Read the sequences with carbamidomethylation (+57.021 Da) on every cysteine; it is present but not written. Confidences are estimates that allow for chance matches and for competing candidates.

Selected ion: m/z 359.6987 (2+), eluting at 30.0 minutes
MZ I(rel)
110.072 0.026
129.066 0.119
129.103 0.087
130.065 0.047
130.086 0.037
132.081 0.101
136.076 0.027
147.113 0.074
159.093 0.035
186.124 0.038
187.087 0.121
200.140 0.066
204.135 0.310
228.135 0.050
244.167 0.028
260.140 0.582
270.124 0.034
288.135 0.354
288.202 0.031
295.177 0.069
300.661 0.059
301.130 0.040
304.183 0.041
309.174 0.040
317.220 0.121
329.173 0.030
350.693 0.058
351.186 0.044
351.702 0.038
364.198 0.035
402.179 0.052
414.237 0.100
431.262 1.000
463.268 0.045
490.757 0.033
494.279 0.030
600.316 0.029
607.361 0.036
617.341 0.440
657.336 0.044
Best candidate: TWNIGK
Confidence: 0.70
Other contenders: TWNLGK (prob. 0.30)
Peak annotations (first sequence): 129.103 -> y1-18, 130.086 -> y1-17, 147.113 -> y1, 159.093 -> imm(W), 186.124 -> y2-18, 200.140 -> int. NI-28, 204.135 -> y2, 228.135 -> int. NI, 260.140 -> a2, 270.124 -> b2-18, 288.135 -> b2, 300.661 -> y5-17^2+, 301.130 -> int. WN, 309.174 -> y5^2+, 317.220 -> y3, 350.693 -> p-18^2+, 351.186 -> p-17^2+, 402.179 -> b3, 414.237 -> y4-17, 431.262 -> y4, 600.316 -> y5-17, 617.341 -> y5

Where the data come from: Taxonomy: Homo sapiens. Protein cleavage by trypsin. The peptide ions were fragmented by HCD.